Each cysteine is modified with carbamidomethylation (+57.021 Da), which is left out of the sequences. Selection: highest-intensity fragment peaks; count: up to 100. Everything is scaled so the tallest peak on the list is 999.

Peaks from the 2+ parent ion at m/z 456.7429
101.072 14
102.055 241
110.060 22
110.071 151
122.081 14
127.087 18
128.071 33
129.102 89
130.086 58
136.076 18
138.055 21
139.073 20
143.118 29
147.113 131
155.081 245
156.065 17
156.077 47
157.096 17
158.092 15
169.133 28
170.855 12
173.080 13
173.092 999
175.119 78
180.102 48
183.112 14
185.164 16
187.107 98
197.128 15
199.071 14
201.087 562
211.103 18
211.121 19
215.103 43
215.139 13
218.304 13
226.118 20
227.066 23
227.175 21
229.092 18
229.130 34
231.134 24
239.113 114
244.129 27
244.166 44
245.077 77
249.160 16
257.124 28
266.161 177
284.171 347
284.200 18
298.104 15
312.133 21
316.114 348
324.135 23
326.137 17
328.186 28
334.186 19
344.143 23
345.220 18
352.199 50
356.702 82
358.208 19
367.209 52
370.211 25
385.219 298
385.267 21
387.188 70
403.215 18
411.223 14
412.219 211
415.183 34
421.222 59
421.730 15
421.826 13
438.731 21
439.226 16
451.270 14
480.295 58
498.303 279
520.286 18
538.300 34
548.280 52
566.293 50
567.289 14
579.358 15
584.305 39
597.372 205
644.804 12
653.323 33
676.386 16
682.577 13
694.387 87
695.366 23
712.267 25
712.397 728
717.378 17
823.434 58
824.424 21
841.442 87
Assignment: AEDVLTHK
Conf.: 99%
Monoisotopic mass: 911.4712 Da | Precursor error: +0.0 ppm
Fragment ions: a2 = 173.092, y6 = 712.397, b2 = 201.087, b3 = 316.114, y2 = 284.171, y3 = 385.219, y4 = 498.303, Imm-E = 102.055, y7-H2O++ = 412.219, y5 = 597.372, y2-H2O = 266.161, Imm-H = 110.071, y1 = 147.113, internal TH = 239.113, internal DV-CO = 187.107, y1-H2O = 129.102, y6-H2O = 694.387, y7 = 841.442, y6++ = 356.702, internal ED = 245.077, a4 = 387.188, y7++ = 421.222, y4-H2O = 480.295, y7-H2O = 823.434, y1-NH3 = 130.086, y3-H2O = 367.209, internal LTH = 352.199, internal DV = 215.103, b4 = 415.183, internal DVL = 328.186, internal EDV = 344.143, y6-NH3 = 695.366, internal ED-H2O = 227.066, internal TH-CO = 211.121, internal LTH-H2O = 334.186, internal EDV-H2O = 326.137, y5-H2O = 579.358, internal LT-H2O = 197.128, b3-H2O = 298.104, internal LT = 215.139

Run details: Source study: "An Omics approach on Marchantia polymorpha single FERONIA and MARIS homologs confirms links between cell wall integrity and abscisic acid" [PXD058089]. Derived from Marchantia polymorpha. The sample: run type: fraction series; material: thallus with rhizoids; pooled conditions: Tak-1, Tak-2, Mpfer-1, Mpmri-1; extract: strong cation exchange fractionation; fraction: SCX fraction 6. Digestion of the proteins employed trypsin. The peptide ions were fragmented by HCD; the mass spectrometer was Q Exactive Plus.